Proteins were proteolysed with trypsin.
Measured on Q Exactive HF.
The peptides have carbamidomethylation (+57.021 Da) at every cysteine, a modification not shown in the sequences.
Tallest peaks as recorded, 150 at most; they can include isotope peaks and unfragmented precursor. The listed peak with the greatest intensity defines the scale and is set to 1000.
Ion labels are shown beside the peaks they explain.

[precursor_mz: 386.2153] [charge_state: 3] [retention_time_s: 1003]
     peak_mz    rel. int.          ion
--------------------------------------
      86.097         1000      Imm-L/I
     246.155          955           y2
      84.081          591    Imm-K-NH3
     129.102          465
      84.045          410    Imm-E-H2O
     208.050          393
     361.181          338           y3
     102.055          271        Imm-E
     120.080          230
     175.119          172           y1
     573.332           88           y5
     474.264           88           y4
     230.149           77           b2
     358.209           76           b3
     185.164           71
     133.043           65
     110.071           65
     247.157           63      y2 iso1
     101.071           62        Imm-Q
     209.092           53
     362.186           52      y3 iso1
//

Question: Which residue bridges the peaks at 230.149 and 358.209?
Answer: Measured gap 128.060 versus residue mass 128.059: a match to glutamine (Q).

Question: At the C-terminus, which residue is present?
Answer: The residue is arginine (R).

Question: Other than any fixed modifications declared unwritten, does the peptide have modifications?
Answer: The answer is no.

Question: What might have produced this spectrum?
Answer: TKQPEVIDAR
Posterior probability: 99%
Lower-ranked matches: none found

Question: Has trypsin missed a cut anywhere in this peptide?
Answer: 1 in total, after K2.